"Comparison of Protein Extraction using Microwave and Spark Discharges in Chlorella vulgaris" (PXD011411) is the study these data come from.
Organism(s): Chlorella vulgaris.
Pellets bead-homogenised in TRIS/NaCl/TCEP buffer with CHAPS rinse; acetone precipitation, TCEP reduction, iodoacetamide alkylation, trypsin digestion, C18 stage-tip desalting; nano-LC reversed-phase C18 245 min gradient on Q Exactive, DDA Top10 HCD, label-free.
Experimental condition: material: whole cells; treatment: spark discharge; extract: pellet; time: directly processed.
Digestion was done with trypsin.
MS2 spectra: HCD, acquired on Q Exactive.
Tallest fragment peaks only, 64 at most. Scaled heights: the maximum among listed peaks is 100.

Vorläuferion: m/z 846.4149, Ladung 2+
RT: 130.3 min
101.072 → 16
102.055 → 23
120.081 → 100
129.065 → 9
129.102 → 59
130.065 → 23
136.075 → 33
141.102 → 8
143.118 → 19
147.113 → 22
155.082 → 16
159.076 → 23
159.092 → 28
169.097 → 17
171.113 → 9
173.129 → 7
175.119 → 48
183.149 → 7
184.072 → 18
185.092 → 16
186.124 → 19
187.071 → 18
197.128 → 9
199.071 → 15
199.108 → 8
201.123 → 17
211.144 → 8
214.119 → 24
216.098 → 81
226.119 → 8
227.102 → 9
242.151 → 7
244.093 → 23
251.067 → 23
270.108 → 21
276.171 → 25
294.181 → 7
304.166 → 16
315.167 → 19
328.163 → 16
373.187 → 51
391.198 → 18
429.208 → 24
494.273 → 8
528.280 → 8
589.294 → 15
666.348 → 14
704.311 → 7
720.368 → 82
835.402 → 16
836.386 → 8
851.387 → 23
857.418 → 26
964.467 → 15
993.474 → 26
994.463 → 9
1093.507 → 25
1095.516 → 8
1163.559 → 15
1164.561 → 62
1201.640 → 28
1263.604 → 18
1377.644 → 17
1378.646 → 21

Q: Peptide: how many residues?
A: Length: 15 residues.

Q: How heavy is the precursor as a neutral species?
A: It is 1690.815 Da, since (m/z − 1.00728) × 2 gives that value.

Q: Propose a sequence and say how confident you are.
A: TNVNVAELFDEVADR
Match confidence: 0.99

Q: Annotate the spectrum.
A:
immonium E 102.055
immonium F 120.081
y1 175.119
b2-NH3 199.071
b2 216.098
b3 315.167
internal NVN 328.163
b4 429.208
b5 528.280
y5 589.294
y6 704.311
y7 851.387
y8 964.467
y9 1093.507
y10 1164.561
y11 1263.604
y12 1377.644
y12 isotope 1378.646

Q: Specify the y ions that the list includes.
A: y1, y5, y6, y7, y8, y9, y10, y11 and y12.

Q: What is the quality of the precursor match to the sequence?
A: The calculated value is m/z 846.4154, and the resulting error is -0.6 ppm.